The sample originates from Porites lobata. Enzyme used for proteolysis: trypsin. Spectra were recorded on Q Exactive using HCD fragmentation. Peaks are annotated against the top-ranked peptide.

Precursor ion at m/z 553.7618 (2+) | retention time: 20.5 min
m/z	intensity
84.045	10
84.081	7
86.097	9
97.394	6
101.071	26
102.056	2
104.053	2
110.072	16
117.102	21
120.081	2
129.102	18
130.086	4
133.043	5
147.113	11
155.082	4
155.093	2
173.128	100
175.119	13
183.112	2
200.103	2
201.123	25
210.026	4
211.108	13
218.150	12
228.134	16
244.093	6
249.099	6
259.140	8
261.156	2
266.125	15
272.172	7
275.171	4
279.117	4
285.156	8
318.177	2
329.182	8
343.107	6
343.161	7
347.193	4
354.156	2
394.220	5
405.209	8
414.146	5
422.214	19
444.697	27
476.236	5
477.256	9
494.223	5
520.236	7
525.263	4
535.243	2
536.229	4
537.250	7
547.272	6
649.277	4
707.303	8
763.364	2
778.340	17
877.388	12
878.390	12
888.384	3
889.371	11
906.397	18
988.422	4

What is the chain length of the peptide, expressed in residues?
10 residues.

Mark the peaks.
y1 +K = 147.113 | y2 +A = 218.150 | y3 +E = 347.193 | y4 +E = 476.236 | y5 +A = 547.272 | y6 +C[+57.0215] = 707.303 | y6++ = 354.156 | y7 +A = 778.340 | y8 +Q = 906.397 | b2 +TV = 201.123 | b3 +Q = 329.182 | b8 = 889.371 | y1-H2O = 129.102 | y1-NH3 = 130.086 | y8-H2O = 888.384 | y8-H2O++ = 444.697 | b2-H2O = 183.112 | a2 = 173.128 | int. QA = 200.103 | immonium E-H2O = 84.045 | immonium K-NH3 = 84.081 | immonium Q = 101.071 | immonium E = 102.056 | immonium C(cam) = 133.043

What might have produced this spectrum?
TVQAC[+57.0215]AEEAK
Confidence: 99%
Probably mixed in: VQDIEDSGNK, charge 2, m/z 552.76; its peaks: b2 = 228.134 | y2 = 261.156 | y3 = 318.177 | b3 = 343.161 | y4 = 405.209 | y5 = 520.236 | y6 = 649.277 | y8 = 877.388